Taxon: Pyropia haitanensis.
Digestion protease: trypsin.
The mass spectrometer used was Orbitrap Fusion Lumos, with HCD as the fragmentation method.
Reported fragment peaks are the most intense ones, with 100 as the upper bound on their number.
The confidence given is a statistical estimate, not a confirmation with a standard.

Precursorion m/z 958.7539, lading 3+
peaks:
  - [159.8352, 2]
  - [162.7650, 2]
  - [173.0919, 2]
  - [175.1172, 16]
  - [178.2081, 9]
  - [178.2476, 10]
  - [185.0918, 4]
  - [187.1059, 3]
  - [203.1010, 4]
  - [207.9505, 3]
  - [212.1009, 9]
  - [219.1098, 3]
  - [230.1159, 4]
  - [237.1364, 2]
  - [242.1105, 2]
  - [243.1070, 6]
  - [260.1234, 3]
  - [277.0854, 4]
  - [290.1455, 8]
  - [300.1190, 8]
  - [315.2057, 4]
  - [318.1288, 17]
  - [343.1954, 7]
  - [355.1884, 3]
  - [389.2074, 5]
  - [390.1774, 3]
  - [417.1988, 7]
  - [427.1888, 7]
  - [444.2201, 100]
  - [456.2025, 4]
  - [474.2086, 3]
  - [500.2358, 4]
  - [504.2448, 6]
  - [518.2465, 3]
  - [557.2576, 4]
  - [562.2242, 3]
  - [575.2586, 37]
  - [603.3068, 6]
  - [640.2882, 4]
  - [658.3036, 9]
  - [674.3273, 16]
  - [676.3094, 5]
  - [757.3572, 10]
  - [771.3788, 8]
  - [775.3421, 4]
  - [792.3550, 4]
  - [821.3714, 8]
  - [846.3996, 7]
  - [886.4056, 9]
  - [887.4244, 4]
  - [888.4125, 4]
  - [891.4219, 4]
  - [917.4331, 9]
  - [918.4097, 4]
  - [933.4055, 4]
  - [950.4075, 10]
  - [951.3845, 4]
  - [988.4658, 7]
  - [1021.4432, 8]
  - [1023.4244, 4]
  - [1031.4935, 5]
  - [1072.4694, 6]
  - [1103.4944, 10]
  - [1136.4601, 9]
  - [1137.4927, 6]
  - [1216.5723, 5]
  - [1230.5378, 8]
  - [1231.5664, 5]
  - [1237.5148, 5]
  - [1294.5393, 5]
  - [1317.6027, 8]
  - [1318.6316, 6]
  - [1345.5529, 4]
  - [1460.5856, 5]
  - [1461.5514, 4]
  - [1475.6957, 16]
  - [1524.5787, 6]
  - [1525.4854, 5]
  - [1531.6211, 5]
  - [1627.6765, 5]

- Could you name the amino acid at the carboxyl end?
  The residue is arginine (R).

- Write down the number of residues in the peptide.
  It has 27 residues.

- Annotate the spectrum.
  175.1172: y1 | 290.1455: y2 | 444.2201: y4 | 674.3273: y6 | 821.3714: y7 | 950.4075: y8 | 1021.4432: y9 | 1136.4601: y10 | 1237.5148: y11 | 1294.5393: y12 | 1524.5787: y14 | 203.1010: b2 | 318.1288: b3 | 417.1988: b4 | 518.2465: b5 | 575.2586: b6 | 676.3094: b7 | 1031.4935: b10 | 427.1888: y4-NH3 | 1072.4694: y10-CH4SO | 1230.5378: y12-CH4SO | 1460.5856: y14-CH4SO | 1531.6211: y15-CH4SO | 185.0918: b2-H2O | 300.1190: b3-H2O | 500.2358: b5-H2O | 557.2576: b6-H2O | 658.3036: b7-H2O | 771.3788: b8-H2O | 886.4056: b9-NH3 | 173.0919: int TA | 243.1070: int NQ | 260.1234: int TGT | 277.0854: int EM(ox) | 390.1774: int NQF

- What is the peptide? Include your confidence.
  TTDVTGTINQFTADDGTDAEM(ox)VMPGDR
Assignment confidence: 0.99

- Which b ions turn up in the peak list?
  b2, b3, b4, b5, b6, b7 and b10.